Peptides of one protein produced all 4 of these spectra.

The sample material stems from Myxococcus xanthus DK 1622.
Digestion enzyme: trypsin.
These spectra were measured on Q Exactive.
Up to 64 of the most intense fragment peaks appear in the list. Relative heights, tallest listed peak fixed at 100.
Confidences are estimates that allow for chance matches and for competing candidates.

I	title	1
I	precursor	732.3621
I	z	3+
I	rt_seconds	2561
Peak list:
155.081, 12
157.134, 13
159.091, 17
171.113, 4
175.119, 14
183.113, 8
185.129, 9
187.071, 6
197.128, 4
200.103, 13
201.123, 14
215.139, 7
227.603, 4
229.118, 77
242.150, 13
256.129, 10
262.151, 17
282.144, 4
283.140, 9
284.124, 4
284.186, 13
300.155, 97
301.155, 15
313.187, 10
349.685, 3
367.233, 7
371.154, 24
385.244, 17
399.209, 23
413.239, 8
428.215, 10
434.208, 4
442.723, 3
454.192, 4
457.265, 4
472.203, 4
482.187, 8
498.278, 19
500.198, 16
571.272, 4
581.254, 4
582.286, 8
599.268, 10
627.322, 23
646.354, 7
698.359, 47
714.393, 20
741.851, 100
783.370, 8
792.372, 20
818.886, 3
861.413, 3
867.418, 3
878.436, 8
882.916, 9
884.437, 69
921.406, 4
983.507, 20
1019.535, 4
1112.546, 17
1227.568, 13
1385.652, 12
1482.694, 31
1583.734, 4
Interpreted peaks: {"internal PG": 155.08, "internal AL-CO": 157.13, "Imm-W": 159.09, "y1+": 175.12, "internal AL": 185.13, "internal DA": 187.07, "internal QA": 200.10, "a2+": 201.12, "b2+": 229.12, "internal LQ": 242.15, "internal TPG": 256.13, "y2+": 262.15, "b3-H2O+": 282.14, "b3+": 300.16, "internal ALQ": 313.19, "y6++": 349.69, "internal PGTD": 371.15, "a4+": 385.24, "y3+": 399.21, "b4+": 413.24, "internal DALQ": 428.22, "y7-NH3++": 434.21, "y7++": 442.72, "y4+": 498.28, "internal PGTDE": 500.20, "internal PGTDEV": 599.27, "y5+": 627.32, "y6+": 698.36, "y13++": 741.85, "y14-H2O++": 783.37, "y14++": 792.37, "y15-H2O++": 818.89, "y7-NH3+": 867.42, "y16-H2O++": 882.92, "y7+": 884.44, "y8+": 983.51, "y9+": 1112.55, "y10+": 1227.57, "y12+": 1385.65, "y13+": 1482.69, "y14+": 1583.73}
Candidate: LDALQATPGTDEVWAEVHSR
Match confidence: confident

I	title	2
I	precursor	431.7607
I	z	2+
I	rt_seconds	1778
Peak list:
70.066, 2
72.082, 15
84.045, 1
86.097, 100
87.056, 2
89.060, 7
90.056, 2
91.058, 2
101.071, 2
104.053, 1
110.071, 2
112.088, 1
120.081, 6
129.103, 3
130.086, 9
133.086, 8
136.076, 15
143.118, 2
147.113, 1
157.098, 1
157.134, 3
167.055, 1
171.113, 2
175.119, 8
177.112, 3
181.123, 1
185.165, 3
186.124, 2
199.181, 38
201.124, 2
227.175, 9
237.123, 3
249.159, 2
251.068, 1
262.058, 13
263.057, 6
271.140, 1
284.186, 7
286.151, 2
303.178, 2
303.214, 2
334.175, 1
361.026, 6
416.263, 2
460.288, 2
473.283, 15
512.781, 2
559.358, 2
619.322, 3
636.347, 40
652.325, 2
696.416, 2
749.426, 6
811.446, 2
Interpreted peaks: {"Imm-Q-NH3": 84.05, "Imm-L/I": 86.10, "Imm-Q": 101.07, "Imm-R-NH3": 112.09, "Imm-Y": 136.08, "y1+": 175.12, "a2+": 199.18, "b2+": 227.18, "y2-NH3+": 286.15, "y2+": 303.18, "internal LYG": 334.18, "y3+": 416.26, "y4+": 473.28, "y5-NH3+": 619.32, "y5+": 636.35, "y6+": 749.43}
Candidate: LLYGLQR
Match confidence: confident
Likely also present: LGVNVDHVATLR (3+, m/z 431.91): b2+ 171.11, y4+ 460.29, y5+ 559.36, y6+ 696.42, y7+ 811.45

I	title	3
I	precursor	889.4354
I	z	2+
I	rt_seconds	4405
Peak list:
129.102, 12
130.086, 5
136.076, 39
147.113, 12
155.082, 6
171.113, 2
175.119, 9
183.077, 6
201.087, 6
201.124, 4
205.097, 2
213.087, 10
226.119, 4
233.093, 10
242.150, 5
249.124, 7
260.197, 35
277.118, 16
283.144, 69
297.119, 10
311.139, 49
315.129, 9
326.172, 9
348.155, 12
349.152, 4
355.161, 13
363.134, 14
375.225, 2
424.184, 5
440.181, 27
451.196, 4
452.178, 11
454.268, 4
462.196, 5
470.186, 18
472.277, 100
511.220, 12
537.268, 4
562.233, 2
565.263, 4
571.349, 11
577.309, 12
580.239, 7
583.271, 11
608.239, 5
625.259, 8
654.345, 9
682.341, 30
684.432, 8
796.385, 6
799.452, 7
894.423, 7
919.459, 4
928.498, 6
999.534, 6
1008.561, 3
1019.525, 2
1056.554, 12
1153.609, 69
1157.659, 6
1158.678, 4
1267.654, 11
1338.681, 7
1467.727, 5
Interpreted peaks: {"y1-H2O+": 129.10, "y1-NH3+": 130.09, "Imm-Y": 136.08, "y1+": 147.11, "internal PG": 155.08, "internal EA-H2O": 183.08, "internal EA": 201.09, "internal PD": 213.09, "internal PGA": 226.12, "internal FE-CO": 249.12, "y2+": 260.20, "internal FE": 277.12, "a2+": 283.14, "internal EAN-H2O": 297.12, "b2+": 311.14, "internal EAN": 315.13, "internal PDL": 326.17, "internal FEA": 348.16, "internal PGAE": 355.16, "y3+": 375.23, "b3+": 440.18, "y4-H2O+": 454.27, "internal FEAN": 462.20, "internal PGAED": 470.19, "y4+": 472.28, "b4+": 511.22, "y5+": 571.35, "y11++": 577.31, "internal PGAEDL": 583.27, "b5-NH3+": 608.24, "b5+": 625.26, "y6+": 684.43, "y7+": 799.45, "y8+": 928.50, "y9+": 999.53, "y10+": 1056.55, "y11+": 1153.61, "y12+": 1267.65, "y13+": 1338.68, "y14+": 1467.73}
Candidate: YFEANPGAEDLVPDLK
Match confidence: confident

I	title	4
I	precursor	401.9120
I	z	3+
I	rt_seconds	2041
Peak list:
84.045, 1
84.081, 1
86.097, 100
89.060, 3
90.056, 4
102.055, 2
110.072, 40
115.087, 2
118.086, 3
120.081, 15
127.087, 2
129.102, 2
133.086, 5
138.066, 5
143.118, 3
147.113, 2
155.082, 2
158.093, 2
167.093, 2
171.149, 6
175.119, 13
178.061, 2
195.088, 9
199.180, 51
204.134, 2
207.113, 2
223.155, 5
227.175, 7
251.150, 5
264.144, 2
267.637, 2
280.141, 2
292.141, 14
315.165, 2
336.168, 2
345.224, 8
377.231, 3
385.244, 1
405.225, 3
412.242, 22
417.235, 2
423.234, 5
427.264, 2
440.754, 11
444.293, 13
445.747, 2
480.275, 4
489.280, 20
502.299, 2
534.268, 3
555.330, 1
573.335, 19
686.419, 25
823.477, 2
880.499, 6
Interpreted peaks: {"Imm-E-H2O": 84.05, "Imm-L/I": 86.10, "Imm-E": 102.06, "Imm-H": 110.07, "internal PG-CO": 127.09, "internal PG": 155.08, "y1-NH3+": 158.09, "internal GH-CO": 167.09, "y1+": 175.12, "internal GH": 195.09, "a2+": 199.18, "internal HL-CO": 223.16, "b2+": 227.18, "internal HL": 251.15, "internal PGH": 292.14, "y3+": 345.22, "internal IPGH": 405.23, "y7++": 412.24, "y4-NH3+": 427.26, "y8++": 440.75, "y4+": 444.29, "y9-H2O++": 480.28, "y9++": 489.28, "internal PGHLE": 534.27, "y5-H2O+": 555.33, "y5+": 573.34, "y6+": 686.42, "y7+": 823.48, "y8+": 880.50}
Candidate: LIPGHLEVGIR
Match confidence: confident

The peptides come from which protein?
Alginate export domain-containing protein (MXAN_5375, Q1D1E8).

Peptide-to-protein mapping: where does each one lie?
LDALQATPGTDEVWAEVHSR (88-107), LIPGHLEVGIR (215-225), YFEANPGAEDLVPDLK (261-276), LLYGLQR (468-474).

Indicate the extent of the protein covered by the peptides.
Coverage by residue: 54 of 514 (11%).